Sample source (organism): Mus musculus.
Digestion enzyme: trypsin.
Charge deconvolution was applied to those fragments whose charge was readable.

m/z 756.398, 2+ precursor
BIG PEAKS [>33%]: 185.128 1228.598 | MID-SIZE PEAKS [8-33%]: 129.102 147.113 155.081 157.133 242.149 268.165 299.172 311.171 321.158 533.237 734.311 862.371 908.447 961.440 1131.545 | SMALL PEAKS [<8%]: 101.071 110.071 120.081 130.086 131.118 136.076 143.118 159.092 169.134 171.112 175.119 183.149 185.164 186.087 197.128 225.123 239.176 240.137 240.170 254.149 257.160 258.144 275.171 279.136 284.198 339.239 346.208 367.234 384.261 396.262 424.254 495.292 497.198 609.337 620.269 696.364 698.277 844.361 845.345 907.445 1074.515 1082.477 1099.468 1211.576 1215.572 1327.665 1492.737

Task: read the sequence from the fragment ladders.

Precursor m/z = 756.398, charge = 2+, neutral mass = 1510.781 Da.

In the y series, reading runs from the C-terminus and begins at water plus a proton (19.018):
y1 147.113: +128.095 = K
y ion 321.158: +174.045 = a mass that would fit S + S
y ion 533.237: +212.079 = possibly D + P (order not shown)
y ion 620.269: +87.032 = S
y ion 734.311: +114.042 = N
y ion 862.371: +128.060 = Q
y ion 961.440: +99.069 = V
y ion 1074.515: +113.075 = L/I
y ion 1131.545: +57.030 = G
y ion 1228.598: +97.053 = P
y ion 1327.665: +99.067 = V
Remaining mass between the last y ion and MH+: 184.12 = possibly A + L/I (order not shown)

We read the b series from the N-terminus, starting from a proton (1.007):
b2 185.128: +184.121 = possibly A + L/I (order not shown)
b3 284.198: +99.070 = V

Sequence with mass gaps: [gap 184.121]VPGLVQNS[gap 212.079][gap 174.045]K. L is written for L/I.

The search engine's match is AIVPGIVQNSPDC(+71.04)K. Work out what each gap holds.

AI weighs 184.121, for the gap of 184.121.
PD weighs 212.080, for the gap of 212.079.
C(+71.04) weighs 174.046, for the gap of 174.045.
Calculated mass 1510.781 Da; observed 1510.781 Da.

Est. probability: 90%
Peaks accounted for:
m/z 101.071: imm. Q
m/z 129.102: y1-H2O
m/z 130.086: y1-NH3
m/z 143.118: internal GI-CO
m/z 147.113: y1
m/z 155.081: internal PG
m/z 157.133: a2
m/z 169.134: internal VP-CO
m/z 171.112: internal GI
m/z 185.128: b2
m/z 197.128: internal VP
m/z 254.149: internal VPG
m/z 268.165: internal PGI
m/z 284.198: b3
m/z 321.158: y2
m/z 367.234: internal IVPG
m/z 495.292: internal PGIVQ
m/z 533.237: y4
m/z 609.337: internal PGIVQN
m/z 620.269: y5
m/z 734.311: y6
m/z 844.361: y7-H2O
m/z 845.345: y7-NH3
m/z 862.371: y7
m/z 961.440: y8
m/z 1074.515: y9
m/z 1131.545: y10
m/z 1211.576: y11-NH3
m/z 1228.598: y11
m/z 1327.665: y12